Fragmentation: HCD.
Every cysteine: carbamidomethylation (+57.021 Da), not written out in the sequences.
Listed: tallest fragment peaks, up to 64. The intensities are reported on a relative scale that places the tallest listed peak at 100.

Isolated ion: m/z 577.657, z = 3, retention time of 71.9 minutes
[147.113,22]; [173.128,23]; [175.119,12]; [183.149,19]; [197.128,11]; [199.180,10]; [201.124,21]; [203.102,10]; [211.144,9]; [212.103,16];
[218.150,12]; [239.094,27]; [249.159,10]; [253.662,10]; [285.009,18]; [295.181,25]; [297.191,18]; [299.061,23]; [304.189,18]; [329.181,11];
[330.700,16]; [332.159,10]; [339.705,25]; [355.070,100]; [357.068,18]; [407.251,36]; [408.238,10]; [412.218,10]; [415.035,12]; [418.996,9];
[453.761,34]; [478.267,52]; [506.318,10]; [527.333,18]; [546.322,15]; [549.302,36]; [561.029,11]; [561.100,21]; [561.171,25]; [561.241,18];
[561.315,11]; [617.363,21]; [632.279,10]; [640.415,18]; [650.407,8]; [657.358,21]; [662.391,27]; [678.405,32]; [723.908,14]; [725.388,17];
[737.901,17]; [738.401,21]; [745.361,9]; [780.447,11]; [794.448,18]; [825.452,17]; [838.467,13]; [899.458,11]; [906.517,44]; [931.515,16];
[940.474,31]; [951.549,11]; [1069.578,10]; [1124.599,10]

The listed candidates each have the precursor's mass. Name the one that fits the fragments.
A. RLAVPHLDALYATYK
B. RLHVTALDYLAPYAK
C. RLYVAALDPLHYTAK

B

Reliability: 0.99
Fragment ions:
| m/z | ion |
|---|---|
| 147.113 | y1 |
| 201.124 | y2-NH3 |
| 218.150 | y2 |
| 253.662 | b4^2 |
| 295.181 | b5-H2O^2 |
| 304.189 | b5^2 |
| 330.700 | b6-H2O^2 |
| 332.159 | APY internal |
| 339.705 | b6^2 |
| 407.251 | b3 |
| 453.761 | b8^2 |
| 478.267 | y4 |
| 506.318 | b4 |
| 549.302 | y5 |
| 650.407 | a6 |
| 662.391 | y6 |
| 678.405 | b6 |
| 825.452 | y7 |
| 906.517 | b8 |
| 940.474 | y8 |
| 1069.578 | b9 |
| 1124.599 | y10 |